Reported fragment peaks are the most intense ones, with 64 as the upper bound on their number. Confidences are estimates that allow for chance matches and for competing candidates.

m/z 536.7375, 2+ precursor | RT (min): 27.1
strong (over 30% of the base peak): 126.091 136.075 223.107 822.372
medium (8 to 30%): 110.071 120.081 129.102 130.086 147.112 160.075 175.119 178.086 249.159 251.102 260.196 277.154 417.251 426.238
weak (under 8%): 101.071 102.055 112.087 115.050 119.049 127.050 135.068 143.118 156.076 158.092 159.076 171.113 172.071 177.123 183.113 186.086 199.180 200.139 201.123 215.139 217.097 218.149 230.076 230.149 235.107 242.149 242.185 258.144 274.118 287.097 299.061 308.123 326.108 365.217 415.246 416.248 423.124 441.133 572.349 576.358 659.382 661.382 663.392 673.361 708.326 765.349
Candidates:
  SYGGGGNDFAK: 99%
Chemical formula: C46H65N13O17
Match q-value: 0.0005
Species: Brugia malayi
Neutral mass: 1071.460 Da
Order not fixed by the main ion series: S1-Y2, G5-D8
Matched peaks: 115.050: int. GG | 120.081: immonium F | 129.102: y1-H2O | 130.086: y1-NH3 | 136.075: immonium Y | 147.112: y1 | 172.071: int. GN | 200.139: y2-H2O | 201.123: y2-NH3 | 218.149: y2 | 223.107: a2 | 230.076: int. ND | 251.102: b2 | 287.097: int. GND | 308.123: b3 | 365.217: y3 | 708.326: y7 | 765.349: y8 | 822.372: y9

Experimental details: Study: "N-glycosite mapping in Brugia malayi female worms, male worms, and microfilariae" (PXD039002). This sample is of Brugia malayi origin. Sample conditions: material: microfilariae; time: microfilariae; treatment: PNGase F deglycosylation in 18O water; extract: total tryptic peptides (no enrichment). Enzyme: trypsin. Acquired on Q Exactive with HCD.